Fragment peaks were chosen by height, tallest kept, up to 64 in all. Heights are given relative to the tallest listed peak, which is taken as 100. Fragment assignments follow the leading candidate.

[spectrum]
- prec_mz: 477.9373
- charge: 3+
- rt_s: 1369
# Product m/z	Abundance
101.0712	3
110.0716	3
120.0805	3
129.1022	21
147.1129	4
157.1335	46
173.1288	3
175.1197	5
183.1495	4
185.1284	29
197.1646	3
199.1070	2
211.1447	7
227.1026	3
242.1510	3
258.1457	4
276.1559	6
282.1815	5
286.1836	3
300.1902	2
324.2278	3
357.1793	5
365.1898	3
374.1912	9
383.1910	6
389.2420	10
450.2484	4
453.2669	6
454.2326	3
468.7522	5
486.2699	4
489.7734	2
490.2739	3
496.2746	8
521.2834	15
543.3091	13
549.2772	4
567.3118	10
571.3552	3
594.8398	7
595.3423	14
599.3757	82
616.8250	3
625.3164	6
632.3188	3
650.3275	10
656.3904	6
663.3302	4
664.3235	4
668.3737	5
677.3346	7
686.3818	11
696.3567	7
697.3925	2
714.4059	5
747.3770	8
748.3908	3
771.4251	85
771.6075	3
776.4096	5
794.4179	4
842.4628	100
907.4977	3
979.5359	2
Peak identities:
m/z 147.1129: y1
m/z 543.3091: y5
m/z 656.3904: y6
m/z 549.2772: b5
m/z 677.3346: b6
m/z 776.4096: b7
m/z 129.1022: y1-H2O
m/z 300.1902: y3-NH3
m/z 490.2739: y9-H2O++
m/z 595.3423: y11-H2O++
m/z 521.2834: a5
m/z 101.0712: immonium Q
m/z 110.0716: immonium H
Sequence: SHPINQVIPEGLK [probable, 90%]
Mods: none | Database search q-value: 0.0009 | Organism: Akkermansia muciniphila
Probably co-isolated: IAGDPLLEK, 2+, precursor 478.28. Ions: b2 185.1284, b3 242.1510, y2 276.1559, b6 567.3118, y5 599.3757, y6 714.4059, y7 771.4251, y8 842.4628

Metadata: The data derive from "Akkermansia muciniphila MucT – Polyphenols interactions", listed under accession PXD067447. organism=Akkermansia muciniphila ATCC BAA-835. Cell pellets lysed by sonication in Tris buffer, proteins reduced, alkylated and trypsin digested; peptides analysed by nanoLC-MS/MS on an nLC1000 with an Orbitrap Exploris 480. Conditions of this sample: strain: MucT (ATCC BAA-835); material: cells; medium: basal medium; treatment: vehicle control; time: 12 h. Digestion of the proteins employed trypsin. Recorded with HCD fragmentation (instrument: Orbitrap Exploris 480).